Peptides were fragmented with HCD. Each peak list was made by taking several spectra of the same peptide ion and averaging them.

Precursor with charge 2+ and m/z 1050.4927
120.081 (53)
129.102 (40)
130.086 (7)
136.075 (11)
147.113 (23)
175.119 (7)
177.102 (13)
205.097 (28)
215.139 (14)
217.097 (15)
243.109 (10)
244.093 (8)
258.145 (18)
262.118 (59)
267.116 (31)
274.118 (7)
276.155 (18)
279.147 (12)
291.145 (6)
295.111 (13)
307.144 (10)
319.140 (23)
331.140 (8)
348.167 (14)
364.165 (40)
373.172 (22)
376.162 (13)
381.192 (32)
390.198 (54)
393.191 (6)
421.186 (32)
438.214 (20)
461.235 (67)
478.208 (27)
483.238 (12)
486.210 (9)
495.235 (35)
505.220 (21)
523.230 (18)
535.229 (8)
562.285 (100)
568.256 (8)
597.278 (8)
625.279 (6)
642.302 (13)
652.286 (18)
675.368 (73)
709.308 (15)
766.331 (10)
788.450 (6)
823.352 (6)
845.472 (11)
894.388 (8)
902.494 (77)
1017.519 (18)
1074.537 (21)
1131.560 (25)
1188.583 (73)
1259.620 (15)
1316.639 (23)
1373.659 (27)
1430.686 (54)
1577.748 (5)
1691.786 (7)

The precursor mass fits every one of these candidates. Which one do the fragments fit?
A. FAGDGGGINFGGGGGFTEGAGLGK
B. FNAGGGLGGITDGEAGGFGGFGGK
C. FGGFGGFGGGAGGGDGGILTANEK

C fits best.

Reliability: high
Explained peaks:
120.08 imm. F
129.10 y1-H2O
130.09 y1-NH3
147.11 y1
177.10 a2
205.10 b2
215.14 internal LT
243.11 internal GGGA
244.09 internal NE
258.15 y2-H2O
262.12 b3
276.16 y2
319.14 internal GGFG
373.17 y3-NH3
390.20 y3
461.24 y4
495.24 a6
505.22 b6-H2O
523.23 b6
562.29 y5
652.29 b7-H2O
675.37 y6
709.31 b8-H2O
766.33 b9-H2O
788.45 y7
823.35 b10-H2O
845.47 y8
894.39 b11-H2O
902.49 y9
1017.52 y10
1074.54 y11
1131.56 y12
1188.58 y13
1259.62 y14
1316.64 y15
1373.66 y16
1430.69 y17
1577.75 y18
1691.79 y20